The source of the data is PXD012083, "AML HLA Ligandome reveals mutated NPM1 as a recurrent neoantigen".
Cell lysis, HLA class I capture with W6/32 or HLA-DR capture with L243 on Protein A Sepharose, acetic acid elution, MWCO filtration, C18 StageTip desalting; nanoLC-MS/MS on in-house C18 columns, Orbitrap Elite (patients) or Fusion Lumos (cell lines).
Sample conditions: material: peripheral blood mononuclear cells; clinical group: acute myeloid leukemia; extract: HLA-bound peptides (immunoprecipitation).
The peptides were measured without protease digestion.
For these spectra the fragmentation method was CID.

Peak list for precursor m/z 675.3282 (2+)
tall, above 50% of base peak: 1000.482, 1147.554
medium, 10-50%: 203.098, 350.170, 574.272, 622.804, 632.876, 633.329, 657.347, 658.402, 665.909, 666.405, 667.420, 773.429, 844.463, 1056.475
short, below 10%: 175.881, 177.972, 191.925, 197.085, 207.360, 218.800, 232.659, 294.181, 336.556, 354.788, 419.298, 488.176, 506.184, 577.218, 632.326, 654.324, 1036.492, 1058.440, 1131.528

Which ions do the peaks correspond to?
y3 350.170
y7 773.429
y8 844.463
y11 1131.528
b5 506.184
b6 577.218
b10 1000.482
b11 1147.554
b11^2 574.272
b12^2 622.804
b5-H2O 488.176

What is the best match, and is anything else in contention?
FAGDDAPRAVFPS (almost certain)

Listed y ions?
y3, y7, y8 and y11.

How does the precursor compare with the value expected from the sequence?
Error in ppm: +0.5 (calculated m/z 675.3279).

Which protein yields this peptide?
Actin, cytoplasmic 2 (ACTG1, P63261), residues 21 to 33 (shared; other genes: 9).

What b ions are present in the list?
b5, b6, b10, b11 and b12.